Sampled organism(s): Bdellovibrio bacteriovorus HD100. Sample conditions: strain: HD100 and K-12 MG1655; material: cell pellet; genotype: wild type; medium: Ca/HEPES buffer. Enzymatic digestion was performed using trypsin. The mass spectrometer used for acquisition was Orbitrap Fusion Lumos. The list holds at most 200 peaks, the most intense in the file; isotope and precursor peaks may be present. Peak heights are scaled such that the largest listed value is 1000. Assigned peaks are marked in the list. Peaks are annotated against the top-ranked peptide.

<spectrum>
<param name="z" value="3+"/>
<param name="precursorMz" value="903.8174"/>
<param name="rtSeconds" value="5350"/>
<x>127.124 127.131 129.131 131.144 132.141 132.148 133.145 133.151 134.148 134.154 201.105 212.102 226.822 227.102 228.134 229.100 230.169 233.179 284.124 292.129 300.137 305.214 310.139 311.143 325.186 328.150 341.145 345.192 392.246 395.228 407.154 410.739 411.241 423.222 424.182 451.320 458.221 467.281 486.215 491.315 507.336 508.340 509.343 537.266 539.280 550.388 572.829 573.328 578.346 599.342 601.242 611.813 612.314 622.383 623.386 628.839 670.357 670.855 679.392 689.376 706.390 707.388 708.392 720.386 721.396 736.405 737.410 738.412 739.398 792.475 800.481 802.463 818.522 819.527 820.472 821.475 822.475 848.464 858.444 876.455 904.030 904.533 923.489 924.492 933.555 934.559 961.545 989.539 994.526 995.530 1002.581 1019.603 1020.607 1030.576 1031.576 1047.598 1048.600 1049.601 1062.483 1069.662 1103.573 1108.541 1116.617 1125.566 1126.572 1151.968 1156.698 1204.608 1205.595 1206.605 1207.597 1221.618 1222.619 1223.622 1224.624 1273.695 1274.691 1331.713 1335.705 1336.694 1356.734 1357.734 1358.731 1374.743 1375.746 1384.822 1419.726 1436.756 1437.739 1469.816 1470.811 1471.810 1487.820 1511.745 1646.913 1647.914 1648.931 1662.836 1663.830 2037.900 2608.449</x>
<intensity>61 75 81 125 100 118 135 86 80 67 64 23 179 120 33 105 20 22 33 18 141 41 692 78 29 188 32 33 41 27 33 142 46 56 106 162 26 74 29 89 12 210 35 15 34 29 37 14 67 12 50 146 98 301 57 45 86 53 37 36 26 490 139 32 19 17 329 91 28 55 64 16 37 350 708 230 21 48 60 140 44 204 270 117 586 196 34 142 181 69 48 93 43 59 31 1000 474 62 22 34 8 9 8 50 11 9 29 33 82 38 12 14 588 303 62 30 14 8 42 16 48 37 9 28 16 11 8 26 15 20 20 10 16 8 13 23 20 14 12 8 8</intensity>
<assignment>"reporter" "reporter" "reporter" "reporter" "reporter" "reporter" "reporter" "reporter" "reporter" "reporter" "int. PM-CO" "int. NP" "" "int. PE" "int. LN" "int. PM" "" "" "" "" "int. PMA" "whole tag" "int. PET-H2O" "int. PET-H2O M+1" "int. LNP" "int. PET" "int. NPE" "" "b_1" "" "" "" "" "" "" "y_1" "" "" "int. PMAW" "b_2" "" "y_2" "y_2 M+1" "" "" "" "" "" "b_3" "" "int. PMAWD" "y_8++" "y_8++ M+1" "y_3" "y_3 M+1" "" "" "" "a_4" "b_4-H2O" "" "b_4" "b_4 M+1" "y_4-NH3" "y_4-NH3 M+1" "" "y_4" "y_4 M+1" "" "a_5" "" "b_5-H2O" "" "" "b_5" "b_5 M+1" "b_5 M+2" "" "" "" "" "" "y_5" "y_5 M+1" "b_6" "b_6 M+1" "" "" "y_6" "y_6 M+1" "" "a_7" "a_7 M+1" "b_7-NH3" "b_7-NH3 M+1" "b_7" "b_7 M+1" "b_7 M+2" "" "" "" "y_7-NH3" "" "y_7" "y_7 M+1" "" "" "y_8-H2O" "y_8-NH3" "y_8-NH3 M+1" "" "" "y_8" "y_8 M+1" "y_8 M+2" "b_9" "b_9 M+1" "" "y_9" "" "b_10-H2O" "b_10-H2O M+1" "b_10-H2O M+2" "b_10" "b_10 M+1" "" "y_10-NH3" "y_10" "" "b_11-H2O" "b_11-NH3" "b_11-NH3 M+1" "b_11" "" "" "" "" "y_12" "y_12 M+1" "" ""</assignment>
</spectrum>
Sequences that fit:
- (+304.21)-SVSELLNPETLPMAWDNGK(+304.21), confident, 99%
Mods: a TMTpro tag on the N-terminus and a TMTpro tag on K19; Molecular formula: C108[13C]14H195N25[15N]4O37S; Share of listed intensity explained: 80%; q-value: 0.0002